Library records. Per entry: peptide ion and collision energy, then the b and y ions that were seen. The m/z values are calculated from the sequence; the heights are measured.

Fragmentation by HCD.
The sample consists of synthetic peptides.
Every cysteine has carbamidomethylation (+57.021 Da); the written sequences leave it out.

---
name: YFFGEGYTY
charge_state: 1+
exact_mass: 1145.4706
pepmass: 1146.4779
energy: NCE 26
ions:
  - {mz: 182.081, intensity: 0.02, ion: "y1+"}
  - {mz: 283.129, intensity: 0.14, ion: "y2+"}
  - {mz: 311.139, intensity: 0.32, ion: "b2+"}
  - {mz: 446.192, intensity: 0.05, ion: "y3+"}
  - {mz: 458.207, intensity: 0.15, ion: "b3+"}
  - {mz: 503.214, intensity: 0.05, ion: "y4+"}
  - {mz: 515.229, intensity: 0.12, ion: "b4+"}
  - {mz: 632.256, intensity: 0.09, ion: "y5+"}
  - {mz: 644.271, intensity: 0.31, ion: "b5+"}
  - {mz: 689.278, intensity: 0.32, ion: "y6+"}
  - {mz: 701.293, intensity: 0.37, ion: "b6+"}
  - {mz: 836.346, intensity: 1.00, ion: "y7+"}
  - {mz: 864.356, intensity: 0.38, ion: "b7+"}
  - {mz: 965.404, intensity: 0.25, ion: "b8+"}
  - {mz: 983.415, intensity: 0.04, ion: "y8+"}

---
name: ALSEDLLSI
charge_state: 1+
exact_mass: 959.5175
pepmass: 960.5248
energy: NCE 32
ions:
  - {mz: 132.102, intensity: 0.01, ion: "y1+"}
  - {mz: 185.128, intensity: 0.32, ion: "b2+"}
  - {mz: 219.134, intensity: 0.10, ion: "y2+"}
  - {mz: 272.160, intensity: 0.26, ion: "b3+"}
  - {mz: 332.218, intensity: 0.03, ion: "y3+"}
  - {mz: 401.203, intensity: 0.08, ion: "b4+"}
  - {mz: 516.230, intensity: 1.00, ion: "b5+"}
  - {mz: 629.314, intensity: 0.56, ion: "b6+"}
  - {mz: 742.398, intensity: 0.07, ion: "b7+"}
  - {mz: 829.430, intensity: 0.03, ion: "b8+"}

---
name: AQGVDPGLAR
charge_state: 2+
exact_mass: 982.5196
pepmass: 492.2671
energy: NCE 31
ions:
  - {mz: 175.119, intensity: 0.11, ion: "y1+"}
  - {mz: 200.103, intensity: 0.36, ion: "b2+"}
  - {mz: 246.156, intensity: 0.03, ion: "y2+"}
  - {mz: 257.124, intensity: 0.15, ion: "b3+"}
  - {mz: 257.161, intensity: 0.04, ion: "y5++"}
  - {mz: 314.674, intensity: 0.02, ion: "y6++"}
  - {mz: 356.193, intensity: 0.02, ion: "b4+"}
  - {mz: 416.262, intensity: 0.03, ion: "y4+"}
  - {mz: 456.749, intensity: 0.02, ion: "y9++"}
  - {mz: 471.220, intensity: 0.02, ion: "b5+"}
  - {mz: 513.314, intensity: 1.00, ion: "y5+"}
  - {mz: 628.341, intensity: 0.19, ion: "y6+"}
  - {mz: 727.410, intensity: 0.06, ion: "y7+"}
  - {mz: 784.431, intensity: 0.66, ion: "y8+"}

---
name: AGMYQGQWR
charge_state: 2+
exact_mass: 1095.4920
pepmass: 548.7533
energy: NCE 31
ions:
  - {mz: 129.066, intensity: 0.05, ion: "b2+"}
  - {mz: 175.119, intensity: 0.12, ion: "y1+"}
  - {mz: 260.106, intensity: 0.21, ion: "b3+"}
  - {mz: 337.672, intensity: 0.02, ion: "y5++"}
  - {mz: 361.198, intensity: 0.12, ion: "y2+"}
  - {mz: 419.204, intensity: 0.13, ion: "y6++"}
  - {mz: 423.170, intensity: 0.07, ion: "b4+"}
  - {mz: 484.724, intensity: 0.02, ion: "y7++"}
  - {mz: 489.257, intensity: 0.05, ion: "y3+"}
  - {mz: 546.278, intensity: 1.00, ion: "y4+"}
  - {mz: 674.337, intensity: 0.92, ion: "y5+"}
  - {mz: 837.400, intensity: 0.83, ion: "y6+"}
  - {mz: 968.441, intensity: 0.08, ion: "y7+"}
  - {mz: 1025.462, intensity: 0.05, ion: "y8+"}

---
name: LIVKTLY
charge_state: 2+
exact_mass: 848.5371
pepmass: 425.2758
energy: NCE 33
ions:
  - {mz: 182.081, intensity: 0.66, ion: "y1+"}
  - {mz: 227.175, intensity: 0.55, ion: "b2+"}
  - {mz: 295.165, intensity: 0.14, ion: "y2+"}
  - {mz: 312.192, intensity: 0.03, ion: "y5++"}
  - {mz: 326.244, intensity: 0.03, ion: "b3+"}
  - {mz: 368.734, intensity: 0.01, ion: "y6++"}
  - {mz: 396.213, intensity: 0.20, ion: "y3+"}
  - {mz: 454.339, intensity: 0.03, ion: "b4+"}
  - {mz: 524.308, intensity: 0.72, ion: "y4+"}
  - {mz: 555.386, intensity: 0.23, ion: "b5+"}
  - {mz: 623.376, intensity: 1.00, ion: "y5+"}
  - {mz: 668.471, intensity: 0.02, ion: "b6+"}
  - {mz: 736.460, intensity: 0.14, ion: "y6+"}

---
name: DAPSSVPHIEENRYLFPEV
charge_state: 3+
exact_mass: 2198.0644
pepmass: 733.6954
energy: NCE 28
ions:
  - {mz: 118.086, intensity: 0.16, ion: "y1+"}
  - {mz: 187.071, intensity: 0.19, ion: "b2+"}
  - {mz: 247.129, intensity: 0.03, ion: "y2+"}
  - {mz: 284.124, intensity: 0.02, ion: "b3+"}
  - {mz: 344.182, intensity: 1.00, ion: "y3+"}
  - {mz: 371.156, intensity: 0.01, ion: "b4+"}
  - {mz: 491.250, intensity: 0.19, ion: "y4+"}
  - {mz: 704.859, intensity: 0.02, ion: "y11++"}
  - {mz: 773.388, intensity: 0.03, ion: "y12++"}
  - {mz: 798.376, intensity: 0.03, ion: "b14++"}
  - {mz: 821.915, intensity: 0.33, ion: "y13++"}
  - {mz: 854.918, intensity: 0.10, ion: "b15++"}
  - {mz: 871.449, intensity: 0.05, ion: "y14++"}
  - {mz: 914.965, intensity: 0.11, ion: "y15++"}
  - {mz: 928.452, intensity: 0.18, ion: "b16++"}
  - {mz: 958.481, intensity: 0.23, ion: "y16++"}
  - {mz: 1007.007, intensity: 0.44, ion: "y17++"}
  - {mz: 1037.542, intensity: 0.04, ion: "y8+"}
  - {mz: 1041.500, intensity: 0.07, ion: "b18++"}
  - {mz: 1042.526, intensity: 0.02, ion: "y18++"}
  - {mz: 1166.584, intensity: 0.03, ion: "y9+"}
  - {mz: 1295.627, intensity: 0.06, ion: "y10+"}
  - {mz: 1408.711, intensity: 0.02, ion: "y11+"}

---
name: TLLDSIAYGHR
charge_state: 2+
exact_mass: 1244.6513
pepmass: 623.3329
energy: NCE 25
ions:
  - {mz: 175.119, intensity: 0.09, ion: "y1+"}
  - {mz: 215.139, intensity: 0.93, ion: "b2+"}
  - {mz: 312.178, intensity: 0.06, ion: "y2+"}
  - {mz: 328.223, intensity: 0.16, ion: "b3+"}
  - {mz: 369.199, intensity: 0.29, ion: "y3+"}
  - {mz: 402.212, intensity: 0.07, ion: "y7++"}
  - {mz: 443.250, intensity: 0.16, ion: "b4+"}
  - {mz: 459.725, intensity: 0.09, ion: "y8++"}
  - {mz: 516.267, intensity: 0.92, ion: "y9++"}
  - {mz: 530.282, intensity: 0.10, ion: "b5+"}
  - {mz: 532.263, intensity: 0.37, ion: "y4+"}
  - {mz: 572.809, intensity: 0.15, ion: "y10++"}
  - {mz: 603.300, intensity: 0.74, ion: "y5+"}
  - {mz: 643.366, intensity: 0.04, ion: "b6+"}
  - {mz: 714.403, intensity: 0.05, ion: "b7+"}
  - {mz: 716.384, intensity: 0.26, ion: "y6+"}
  - {mz: 803.416, intensity: 0.45, ion: "y7+"}
  - {mz: 877.467, intensity: 0.02, ion: "b8+"}
  - {mz: 918.443, intensity: 0.90, ion: "y8+"}
  - {mz: 1031.527, intensity: 1.00, ion: "y9+"}
  - {mz: 1071.547, intensity: 0.04, ion: "b10+"}

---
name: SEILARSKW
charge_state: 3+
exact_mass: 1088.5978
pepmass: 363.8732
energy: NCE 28
ions:
  - {mz: 205.097, intensity: 0.46, ion: "y1+"}
  - {mz: 217.082, intensity: 0.85, ion: "b2+"}
  - {mz: 288.666, intensity: 0.02, ion: "y4++"}
  - {mz: 324.185, intensity: 0.24, ion: "y5++"}
  - {mz: 330.166, intensity: 0.04, ion: "b3+"}
  - {mz: 333.192, intensity: 0.04, ion: "y2+"}
  - {mz: 380.727, intensity: 0.93, ion: "y6++"}
  - {mz: 420.224, intensity: 0.03, ion: "y3+"}
  - {mz: 437.269, intensity: 1.00, ion: "y7++"}
  - {mz: 501.790, intensity: 0.09, ion: "y8++"}
  - {mz: 576.325, intensity: 0.08, ion: "y4+"}
  - {mz: 647.362, intensity: 0.89, ion: "y5+"}
  - {mz: 760.446, intensity: 0.70, ion: "y6+"}

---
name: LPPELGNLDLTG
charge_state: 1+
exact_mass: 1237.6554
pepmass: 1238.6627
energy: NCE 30
ions:
  - {mz: 211.144, intensity: 0.24, ion: "b2+"}
  - {mz: 437.239, intensity: 0.57, ion: "b4+"}
  - {mz: 550.324, intensity: 0.31, ion: "b5+"}
  - {mz: 607.345, intensity: 0.16, ion: "b6+"}
  - {mz: 721.388, intensity: 0.49, ion: "b7+"}
  - {mz: 802.430, intensity: 0.07, ion: "y8+"}
  - {mz: 834.472, intensity: 0.34, ion: "b8+"}
  - {mz: 949.499, intensity: 0.44, ion: "b9+"}
  - {mz: 1028.526, intensity: 0.24, ion: "y10+"}
  - {mz: 1062.583, intensity: 0.24, ion: "b10+"}
  - {mz: 1125.579, intensity: 1.00, ion: "y11+"}
  - {mz: 1163.631, intensity: 0.10, ion: "b11+"}

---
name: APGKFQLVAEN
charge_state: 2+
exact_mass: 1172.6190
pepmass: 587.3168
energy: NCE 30
ions:
  - {mz: 133.061, intensity: 1.00, ion: "y1+"}
  - {mz: 169.097, intensity: 0.13, ion: "b2+"}
  - {mz: 226.119, intensity: 0.05, ion: "b3+"}
  - {mz: 262.103, intensity: 0.29, ion: "y2+"}
  - {mz: 333.140, intensity: 0.35, ion: "y3+"}
  - {mz: 354.214, intensity: 0.08, ion: "b4+"}
  - {mz: 371.716, intensity: 0.19, ion: "b7++"}
  - {mz: 421.250, intensity: 0.19, ion: "b8++"}
  - {mz: 432.209, intensity: 0.07, ion: "y4+"}
  - {mz: 456.769, intensity: 0.09, ion: "b9++"}
  - {mz: 501.282, intensity: 0.10, ion: "b5+"}
  - {mz: 521.290, intensity: 0.13, ion: "b10++"}
  - {mz: 551.798, intensity: 0.33, ion: "y10++"}
  - {mz: 629.341, intensity: 0.23, ion: "b6+"}
  - {mz: 742.425, intensity: 0.58, ion: "b7+"}
  - {mz: 841.493, intensity: 0.85, ion: "b8+"}
  - {mz: 912.530, intensity: 0.49, ion: "b9+"}
  - {mz: 1005.536, intensity: 0.13, ion: "y9+"}
  - {mz: 1041.573, intensity: 0.25, ion: "b10+"}

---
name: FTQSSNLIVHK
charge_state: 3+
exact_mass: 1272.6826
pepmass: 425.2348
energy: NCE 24
ions:
  - {mz: 147.113, intensity: 0.15, ion: "y1+"}
  - {mz: 248.666, intensity: 0.07, ion: "y4++"}
  - {mz: 249.123, intensity: 0.44, ion: "b2+"}
  - {mz: 284.172, intensity: 0.30, ion: "y2+"}
  - {mz: 305.208, intensity: 0.08, ion: "y5++"}
  - {mz: 362.229, intensity: 0.07, ion: "y6++"}
  - {mz: 377.182, intensity: 0.04, ion: "b3+"}
  - {mz: 383.240, intensity: 0.70, ion: "y3+"}
  - {mz: 405.745, intensity: 0.07, ion: "y7++"}
  - {mz: 449.261, intensity: 0.45, ion: "y8++"}
  - {mz: 464.214, intensity: 0.07, ion: "b4+"}
  - {mz: 496.324, intensity: 0.66, ion: "y4+"}
  - {mz: 513.291, intensity: 0.68, ion: "y9++"}
  - {mz: 551.246, intensity: 0.03, ion: "b5+"}
  - {mz: 563.814, intensity: 1.00, ion: "y10++"}
  - {mz: 609.408, intensity: 0.27, ion: "y5+"}
  - {mz: 665.289, intensity: 0.23, ion: "b6+"}
  - {mz: 723.451, intensity: 0.13, ion: "y6+"}
  - {mz: 778.373, intensity: 0.14, ion: "b7+"}
  - {mz: 810.483, intensity: 0.20, ion: "y7+"}
  - {mz: 897.515, intensity: 0.48, ion: "y8+"}